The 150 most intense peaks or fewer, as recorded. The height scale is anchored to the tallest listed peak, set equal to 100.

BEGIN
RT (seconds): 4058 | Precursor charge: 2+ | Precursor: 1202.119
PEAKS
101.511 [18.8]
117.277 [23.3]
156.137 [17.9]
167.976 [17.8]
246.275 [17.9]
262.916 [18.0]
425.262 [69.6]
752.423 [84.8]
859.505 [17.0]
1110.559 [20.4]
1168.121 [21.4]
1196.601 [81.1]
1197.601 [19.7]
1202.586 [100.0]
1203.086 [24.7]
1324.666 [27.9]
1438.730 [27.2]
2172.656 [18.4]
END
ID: VDYTLSSSLLQSVEEPMVHLR 60%; or another sequence or form 40%
Precursor neutral mass: 2402.223 Da
Assignments: 425.26 (y3) | 752.42 (y6) | 1196.60 (y10) | 1197.60 (y10 M+1) | 1324.67 (y11)

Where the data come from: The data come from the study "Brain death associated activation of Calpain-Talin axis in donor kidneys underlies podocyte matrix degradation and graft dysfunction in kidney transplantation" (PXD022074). Sampled organism(s): Homo sapiens. Conditions of this sample: run type: fraction series; material: kidney cortex biopsy, pooled; fraction: gel slice 20. Digestion: trypsin. Instrument of acquisition: Q Exactive HF.